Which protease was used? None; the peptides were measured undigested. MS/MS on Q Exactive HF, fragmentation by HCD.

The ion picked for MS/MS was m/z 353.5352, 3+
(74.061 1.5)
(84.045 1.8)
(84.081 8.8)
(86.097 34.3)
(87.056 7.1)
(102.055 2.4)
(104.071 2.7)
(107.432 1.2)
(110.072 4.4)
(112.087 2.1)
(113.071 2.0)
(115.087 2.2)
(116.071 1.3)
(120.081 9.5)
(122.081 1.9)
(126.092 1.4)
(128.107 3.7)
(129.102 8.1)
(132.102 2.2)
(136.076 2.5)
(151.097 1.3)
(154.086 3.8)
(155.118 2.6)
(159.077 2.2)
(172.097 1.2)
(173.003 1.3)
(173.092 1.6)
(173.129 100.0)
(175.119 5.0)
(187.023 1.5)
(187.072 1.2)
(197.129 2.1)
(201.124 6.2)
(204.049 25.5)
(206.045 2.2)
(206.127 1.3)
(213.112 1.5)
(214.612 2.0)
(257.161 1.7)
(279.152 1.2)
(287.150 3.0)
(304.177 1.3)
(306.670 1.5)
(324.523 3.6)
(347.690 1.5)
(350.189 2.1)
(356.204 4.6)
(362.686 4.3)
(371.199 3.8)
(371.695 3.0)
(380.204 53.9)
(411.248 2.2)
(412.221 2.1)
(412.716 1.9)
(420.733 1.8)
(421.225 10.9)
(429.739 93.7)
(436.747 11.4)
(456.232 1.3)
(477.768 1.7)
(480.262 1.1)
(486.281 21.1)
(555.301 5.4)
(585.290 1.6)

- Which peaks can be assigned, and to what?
  86.097 -> L/I immonium, 110.072 -> H immonium, 112.087 -> R-NH3 immonium, 120.081 -> F immonium, 173.129 -> a2, 201.124 -> b2, 206.127 -> y3^2, 257.161 -> y2-NH3, 304.177 -> internal FR, 324.523 -> y8^3, 347.690 -> y6-NH3^2, 356.204 -> y6^2, 411.248 -> y3, 420.733 -> y7-H2O^2, 421.225 -> y7-NH3^2, 429.739 -> y7^2, 477.768 -> y8-NH3^2, 486.281 -> y8^2, 555.301 -> y5

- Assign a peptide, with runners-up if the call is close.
  SLFRGSHRV [0.99]